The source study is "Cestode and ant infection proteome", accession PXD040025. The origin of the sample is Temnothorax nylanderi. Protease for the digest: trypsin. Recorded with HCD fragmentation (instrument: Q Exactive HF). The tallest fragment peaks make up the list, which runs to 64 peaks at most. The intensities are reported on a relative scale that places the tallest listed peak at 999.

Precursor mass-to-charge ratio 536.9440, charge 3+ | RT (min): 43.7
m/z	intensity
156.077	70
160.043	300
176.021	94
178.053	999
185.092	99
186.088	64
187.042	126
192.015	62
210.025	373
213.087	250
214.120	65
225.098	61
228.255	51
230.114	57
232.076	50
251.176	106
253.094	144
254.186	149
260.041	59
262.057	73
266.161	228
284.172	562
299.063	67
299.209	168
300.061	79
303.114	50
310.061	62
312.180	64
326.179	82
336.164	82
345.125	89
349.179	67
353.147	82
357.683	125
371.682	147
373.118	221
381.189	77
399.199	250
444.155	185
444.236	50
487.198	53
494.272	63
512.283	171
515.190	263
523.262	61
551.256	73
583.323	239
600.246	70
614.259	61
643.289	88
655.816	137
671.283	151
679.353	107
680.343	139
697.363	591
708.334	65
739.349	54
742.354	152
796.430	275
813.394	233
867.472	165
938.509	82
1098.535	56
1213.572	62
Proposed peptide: [Carbamidomethyl]-LKPDC[Carbamidomethyl]AAVNAIDHK
Confidence: favoured, 65%
Could also be: LK[Carbamidomethyl]PDC[Carbamidomethyl]AAVNAIDHK (outside chance, 5%)
Localization is not certain.
Peak assignments for the first candidate: internal PD-28 at 185.09; internal NA at 186.09; internal PD at 213.09; internal VN at 214.12; internal DH-28 at 225.10; internal C[Carbamidomethyl]A at 232.08; internal DH at 253.09; y2-18 at 266.16; y2 at 284.17; b2 at 299.21; internal C[Carbamidomethyl]AA at 303.11; b5^2+ at 336.16; b6^2+ at 371.68; internal PDC[Carbamidomethyl] at 373.12; y3-18 at 381.19; y3 at 399.20; internal PDC[Carbamidomethyl]A at 444.16; y4-18 at 494.27; y4 at 512.28; internal PDC[Carbamidomethyl]AA at 515.19; y5 at 583.32; internal PDC[Carbamidomethyl]AAV at 614.26; y12^2+ at 655.82; y6-18 at 679.35; y6-17 at 680.34; y6 at 697.36; b6 at 742.35; y7 at 796.43; b7 at 813.39; y8 at 867.47; y9 at 938.51; y10 at 1098.54; y11 at 1213.57